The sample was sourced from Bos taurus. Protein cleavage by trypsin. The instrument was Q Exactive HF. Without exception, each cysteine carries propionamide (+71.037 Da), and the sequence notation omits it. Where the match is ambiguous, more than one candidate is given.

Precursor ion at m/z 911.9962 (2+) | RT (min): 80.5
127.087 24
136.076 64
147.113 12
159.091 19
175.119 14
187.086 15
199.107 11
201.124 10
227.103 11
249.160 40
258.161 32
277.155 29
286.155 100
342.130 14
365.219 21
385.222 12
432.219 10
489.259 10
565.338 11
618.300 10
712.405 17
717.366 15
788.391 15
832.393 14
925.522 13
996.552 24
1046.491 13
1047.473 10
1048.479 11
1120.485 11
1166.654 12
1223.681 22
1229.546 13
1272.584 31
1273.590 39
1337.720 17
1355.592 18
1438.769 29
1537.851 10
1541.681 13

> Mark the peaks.
147.113 y1 +K, 365.219 y3 +FA, 565.338 y5 +TV, 712.405 y6 +F, 925.522 y8 +NV, 996.552 y9 +A, 1166.654 y11 +GL, 1223.681 y12 +G, 1337.720 y13 +N, 1438.769 y14 +T, 1537.851 y15 +V, 286.155 b2 +VW, 385.222 b3 +V, 201.124 y2-NH3, 258.161 a2, 159.091 immonium W

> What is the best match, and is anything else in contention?
VWVTNGGLANVFTVFAK
Assignment confidence: high
Further peaks fit a co-eluting peptide: IYFAGTETATHWSGYMEGAVEAGER, charge 3, m/z 911.75; its peaks: 175.119 y1, 277.155 b2, 432.219 y4, 788.391 y8, 1048.479 y10, 1355.592 y13